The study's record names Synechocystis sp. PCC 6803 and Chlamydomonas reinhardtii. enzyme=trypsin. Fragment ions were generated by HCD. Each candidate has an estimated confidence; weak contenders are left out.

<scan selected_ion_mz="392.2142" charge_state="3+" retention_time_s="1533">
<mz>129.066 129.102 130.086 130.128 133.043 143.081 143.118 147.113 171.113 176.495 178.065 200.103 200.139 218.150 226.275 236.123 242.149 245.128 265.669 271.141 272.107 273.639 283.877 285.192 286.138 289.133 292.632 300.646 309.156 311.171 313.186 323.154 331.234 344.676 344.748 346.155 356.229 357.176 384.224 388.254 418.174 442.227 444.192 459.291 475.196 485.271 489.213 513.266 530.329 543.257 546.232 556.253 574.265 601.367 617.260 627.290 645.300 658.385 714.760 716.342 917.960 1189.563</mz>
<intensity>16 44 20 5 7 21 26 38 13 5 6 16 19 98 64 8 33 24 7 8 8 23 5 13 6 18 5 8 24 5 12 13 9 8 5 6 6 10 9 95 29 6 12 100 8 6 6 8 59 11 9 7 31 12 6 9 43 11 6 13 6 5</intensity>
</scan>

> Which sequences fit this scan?
  C(+57.02)KEVGAAAGIAK (prob. 99%)

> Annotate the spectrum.
147.113 -> y_1; 218.150 -> y_2; 331.234 -> y_3; 388.254 -> y_4; 459.291 -> y_5; 530.329 -> y_6; 265.669 -> y_6^2; 601.367 -> y_7; 658.385 -> y_8; 289.133 -> b_2; 418.174 -> b_3; 574.265 -> b_5; 645.300 -> b_6; 323.154 -> b_6^2; 716.342 -> b_7; 129.102 -> y_1-H2O; 130.086 -> y_1-NH3; 200.139 -> y_2-H2O; 272.107 -> b_2-NH3; 556.253 -> b_5-H2O; 627.290 -> b_6-H2O; 133.043 -> a_1; 129.066 -> internal GA; 143.081 -> internal AA; 143.118 -> internal GI-CO; 171.113 -> internal GI; 200.103 -> internal GAA; 242.149 -> internal AGI; 271.141 -> internal GAAA; 286.138 -> internal EVG; 313.186 -> internal AAGI; 357.176 -> internal EVGA

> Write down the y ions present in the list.
y1, y2, y3, y4, y5, y6, y7 and y8.

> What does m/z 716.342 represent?
That peak, m/z 716.342, is b_7: the first 7 residues (CKEVGAA), charge 1+.

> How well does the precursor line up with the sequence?
Taking 392.2131 as the calculated m/z, the error equals +2.7 ppm.

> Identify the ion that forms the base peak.
The ion observed at m/z 459.291 is y_5. It represents the last 5 residues (AGIAK), charge 1+.